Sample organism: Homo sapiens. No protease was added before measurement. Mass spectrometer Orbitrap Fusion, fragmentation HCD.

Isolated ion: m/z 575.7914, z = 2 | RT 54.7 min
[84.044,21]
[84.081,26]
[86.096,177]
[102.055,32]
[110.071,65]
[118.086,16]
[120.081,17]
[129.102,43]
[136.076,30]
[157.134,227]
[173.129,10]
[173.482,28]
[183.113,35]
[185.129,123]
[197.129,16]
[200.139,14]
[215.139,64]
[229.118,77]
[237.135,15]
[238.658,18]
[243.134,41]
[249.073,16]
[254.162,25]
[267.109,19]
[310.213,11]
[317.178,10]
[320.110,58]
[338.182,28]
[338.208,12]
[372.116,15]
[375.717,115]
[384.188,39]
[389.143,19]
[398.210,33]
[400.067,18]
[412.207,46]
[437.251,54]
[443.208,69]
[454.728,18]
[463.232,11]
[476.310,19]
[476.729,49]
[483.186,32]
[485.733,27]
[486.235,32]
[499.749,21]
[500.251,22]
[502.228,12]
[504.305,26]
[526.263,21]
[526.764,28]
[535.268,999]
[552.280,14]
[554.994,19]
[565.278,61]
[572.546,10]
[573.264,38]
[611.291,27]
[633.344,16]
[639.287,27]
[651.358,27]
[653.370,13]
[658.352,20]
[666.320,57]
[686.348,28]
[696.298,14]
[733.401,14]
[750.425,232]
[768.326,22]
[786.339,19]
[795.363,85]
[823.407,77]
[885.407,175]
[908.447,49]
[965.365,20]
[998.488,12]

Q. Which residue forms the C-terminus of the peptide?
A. Valine, written V.

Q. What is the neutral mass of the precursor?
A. 1149.568 Da, found by subtracting 1.00728 from the m/z and multiplying the difference by 2.

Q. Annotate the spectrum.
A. imm E-H2O 84.044, imm L/I 86.096, a1 102.055, y1 118.086, imm Y 136.076, a2 215.139, b2 243.134, b3-H2O 338.208, y3 437.251, y7^2 454.728, y4 552.280, y5 666.320, y6 795.363, y7 908.447

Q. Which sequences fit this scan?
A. ELIENDYRV [99%]

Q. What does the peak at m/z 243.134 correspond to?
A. m/z 243.134: b2, the first 2 residues (EL), charge 1+.

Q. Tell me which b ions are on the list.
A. b2.

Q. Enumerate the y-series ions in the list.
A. y1, y3, y4, y5, y6 and y7.